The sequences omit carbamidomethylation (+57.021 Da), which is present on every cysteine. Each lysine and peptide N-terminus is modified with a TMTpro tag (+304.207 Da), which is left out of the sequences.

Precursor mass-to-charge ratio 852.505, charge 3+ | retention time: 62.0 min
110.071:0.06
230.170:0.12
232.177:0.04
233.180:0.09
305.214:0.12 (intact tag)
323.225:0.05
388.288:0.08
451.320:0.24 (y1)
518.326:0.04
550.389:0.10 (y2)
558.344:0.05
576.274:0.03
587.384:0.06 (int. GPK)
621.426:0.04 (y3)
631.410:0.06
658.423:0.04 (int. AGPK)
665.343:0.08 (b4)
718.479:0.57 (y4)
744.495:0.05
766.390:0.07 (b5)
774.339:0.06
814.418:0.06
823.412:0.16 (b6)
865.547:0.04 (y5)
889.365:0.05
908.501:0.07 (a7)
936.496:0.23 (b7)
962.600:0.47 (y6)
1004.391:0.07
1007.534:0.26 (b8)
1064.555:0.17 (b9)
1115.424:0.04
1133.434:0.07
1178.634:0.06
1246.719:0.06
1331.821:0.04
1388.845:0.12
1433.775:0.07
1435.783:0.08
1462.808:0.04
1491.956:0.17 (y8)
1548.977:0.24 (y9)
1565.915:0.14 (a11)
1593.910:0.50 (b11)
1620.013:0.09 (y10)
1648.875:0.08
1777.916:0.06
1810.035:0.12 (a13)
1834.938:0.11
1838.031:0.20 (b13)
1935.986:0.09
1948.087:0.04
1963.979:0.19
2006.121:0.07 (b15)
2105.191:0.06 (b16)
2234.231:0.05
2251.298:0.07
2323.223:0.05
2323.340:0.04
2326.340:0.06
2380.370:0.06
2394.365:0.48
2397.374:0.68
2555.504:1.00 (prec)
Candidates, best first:
- GSSETGLAGPKPFPAVK 0.99
Modified residues: only the fixed ones
Theoretical neutral mass: 2554.4941 Da
Protein's organism: Rattus norvegicus
Observed mass: 2554.493 Da
Order not shown by the fragments: G1-E4, P10-K11

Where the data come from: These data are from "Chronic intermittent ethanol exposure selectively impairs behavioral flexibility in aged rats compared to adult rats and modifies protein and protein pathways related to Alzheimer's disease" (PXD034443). The analysed material came from Rattus norvegicus. Experimental condition: material: hippocampus; time: aged (70 weeks old at start); tmt mix: ethanol gavage and water gavage rats; fraction: 14. Proteolysis: trypsin. Acquisition instrument: Q Exactive HF.